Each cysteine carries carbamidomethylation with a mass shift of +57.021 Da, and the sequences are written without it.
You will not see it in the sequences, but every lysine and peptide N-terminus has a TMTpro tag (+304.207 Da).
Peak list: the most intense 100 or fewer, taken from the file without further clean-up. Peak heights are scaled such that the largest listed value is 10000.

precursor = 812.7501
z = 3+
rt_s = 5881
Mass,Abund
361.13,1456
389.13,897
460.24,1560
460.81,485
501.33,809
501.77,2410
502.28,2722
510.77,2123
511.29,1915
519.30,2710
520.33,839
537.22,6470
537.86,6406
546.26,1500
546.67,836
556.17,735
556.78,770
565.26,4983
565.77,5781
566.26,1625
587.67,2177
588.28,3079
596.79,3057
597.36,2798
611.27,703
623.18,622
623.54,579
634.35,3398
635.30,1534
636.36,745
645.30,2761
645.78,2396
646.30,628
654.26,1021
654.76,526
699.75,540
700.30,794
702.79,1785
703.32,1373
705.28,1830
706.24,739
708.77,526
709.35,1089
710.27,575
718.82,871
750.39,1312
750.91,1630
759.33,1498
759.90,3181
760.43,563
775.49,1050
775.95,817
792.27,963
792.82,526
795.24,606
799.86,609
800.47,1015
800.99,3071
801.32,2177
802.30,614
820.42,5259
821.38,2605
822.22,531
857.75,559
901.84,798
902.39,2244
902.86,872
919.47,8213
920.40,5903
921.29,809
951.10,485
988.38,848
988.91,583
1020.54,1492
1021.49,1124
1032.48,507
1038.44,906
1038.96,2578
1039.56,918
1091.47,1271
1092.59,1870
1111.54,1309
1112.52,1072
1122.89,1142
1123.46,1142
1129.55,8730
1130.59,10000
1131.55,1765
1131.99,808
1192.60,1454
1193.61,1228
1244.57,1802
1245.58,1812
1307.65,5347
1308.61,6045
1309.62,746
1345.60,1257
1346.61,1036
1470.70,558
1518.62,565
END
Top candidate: ITDWVTATDPIVDADGTWR
Posterior probability: 99%
Not ruled out: n/a
Modified residues: only the fixed ones
Chemical formula: C103[13C]7H167N25[15N]2O35
Calculated mass: 2435.2293 Da
Mass error: -0.4 ppm
Backbone bonds with an ion: 7 of 18
Protein: Outer membrane stress sensor protease DegS (KY5_2774, A0A291Q840)
Position in protein: 222-240
Taxon: Streptomyces formicae
Neutral mass: 2435.228 Da
Assignments: 361.13 = y2, 460.24 = y8++ or b5++, 501.33 = b2-H2O or y4-H2O, 519.30 = b2 or y4, 565.77 = y10++, 596.79 = b8++, 634.35 = b3 or y5, 645.30 = b9-H2O++, 654.26 = b9++, 702.79 = b10++, 705.28 = y6, 706.24 = y6 isotope, 708.77 = y13++, 750.39 = b11-H2O++ or y14-H2O++, 759.33 = y14++ or b11++, 820.42 = b4 or y7, 919.47 = b5 or y8, 1020.54 = b6, 1021.49 = b6 isotope, 1032.48 = y9, 1038.96 = b17++, 1091.47 = b7, 1111.54 = y10-H2O, 1112.52 = y10-H2O isotope, 1129.55 = y10, 1192.60 = b8, 1193.61 = b8 isotope, 1244.57 = y11, 1307.65 = b9, 1345.60 = y12, 1346.61 = y12 isotope

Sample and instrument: Organism of origin: Streptomyces formicae. Digestion protease: trypsin. Peptides were fragmented with CID and the spectra were recorded on Orbitrap Eclipse. Fragment tolerance: 0.5 m/z.